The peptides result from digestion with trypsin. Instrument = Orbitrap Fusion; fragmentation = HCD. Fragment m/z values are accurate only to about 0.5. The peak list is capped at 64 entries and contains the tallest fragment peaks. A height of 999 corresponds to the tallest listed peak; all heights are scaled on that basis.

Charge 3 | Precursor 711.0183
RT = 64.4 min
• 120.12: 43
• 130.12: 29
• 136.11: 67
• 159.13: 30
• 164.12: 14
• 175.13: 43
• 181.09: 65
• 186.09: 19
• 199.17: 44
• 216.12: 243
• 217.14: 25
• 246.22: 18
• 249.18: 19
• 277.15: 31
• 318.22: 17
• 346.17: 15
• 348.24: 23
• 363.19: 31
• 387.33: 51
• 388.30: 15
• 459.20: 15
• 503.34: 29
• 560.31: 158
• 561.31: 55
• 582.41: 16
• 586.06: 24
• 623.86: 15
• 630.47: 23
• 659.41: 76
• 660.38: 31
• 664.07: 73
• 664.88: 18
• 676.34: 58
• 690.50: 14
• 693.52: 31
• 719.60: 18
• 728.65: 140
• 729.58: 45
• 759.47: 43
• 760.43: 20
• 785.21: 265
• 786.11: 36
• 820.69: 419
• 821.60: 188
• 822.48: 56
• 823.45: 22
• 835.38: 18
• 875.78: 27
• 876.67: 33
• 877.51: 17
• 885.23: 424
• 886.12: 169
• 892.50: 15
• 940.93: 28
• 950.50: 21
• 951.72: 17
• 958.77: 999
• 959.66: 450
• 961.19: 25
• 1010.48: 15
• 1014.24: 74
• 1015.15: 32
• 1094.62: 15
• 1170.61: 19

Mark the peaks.
120.12: imm F | 175.13: y1 | 199.17: b2-NH3 | 216.12: b2 | 363.19: b3 | 387.33: y3 | 388.30: y3 13C | 586.06: y10++ | 630.47: y5 | 659.41: b6-NH3 | 660.38: b6-NH3 13C | 664.07: y11++ | 676.34: b6 | 728.65: y12++ | 759.47: y6 | 760.43: y6 13C | 785.21: y13++ | 820.69: y14++ | 885.23: y15++ | 958.77: y16++ | 1170.61: y10

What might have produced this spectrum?
SQFEALERPQADEQDIVR (very high)

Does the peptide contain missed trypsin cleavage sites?
The peptide contains none.

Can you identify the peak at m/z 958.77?
m/z: 958.77 | Ion: y16++ | Description: the last 16 residues (FEALERPQADEQDIVR), charge 2+